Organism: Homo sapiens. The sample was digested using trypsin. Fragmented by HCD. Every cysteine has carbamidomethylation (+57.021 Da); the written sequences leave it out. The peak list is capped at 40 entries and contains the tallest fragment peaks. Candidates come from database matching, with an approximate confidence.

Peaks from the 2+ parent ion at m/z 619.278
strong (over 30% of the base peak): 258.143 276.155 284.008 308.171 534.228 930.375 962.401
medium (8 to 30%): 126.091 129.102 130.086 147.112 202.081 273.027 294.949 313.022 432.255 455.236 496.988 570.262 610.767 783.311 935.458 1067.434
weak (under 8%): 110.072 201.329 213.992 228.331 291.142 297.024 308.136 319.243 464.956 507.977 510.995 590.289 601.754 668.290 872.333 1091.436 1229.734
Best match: (ac)-KHFDYNDEK (almost certain, 98%)
Modifications: acetylation on the N-terminus | Formula: C55H76N14O19 | Theoretical neutral mass: 1236.5411 Da | Share of listed intensity explained: 63% | Source protein: Cytochrome P450 2E1 (CYP2E1, P05181) | Location: 187-195
Peak assignments: 147.112 y1 | 276.155 y2 | 668.290 y5 | 783.311 y6 | 930.375 y7 | 1067.434 y8 | 534.228 y8^2 | 308.171 b2 | 455.236 b3 | 570.262 b4 | 962.401 b7 | 1091.436 b8 | 129.102 y1-18 | 130.086 y1-17 | 258.143 y2-18 | 291.142 b2-17 | 610.767 prec-17^2 | 110.072 immonium H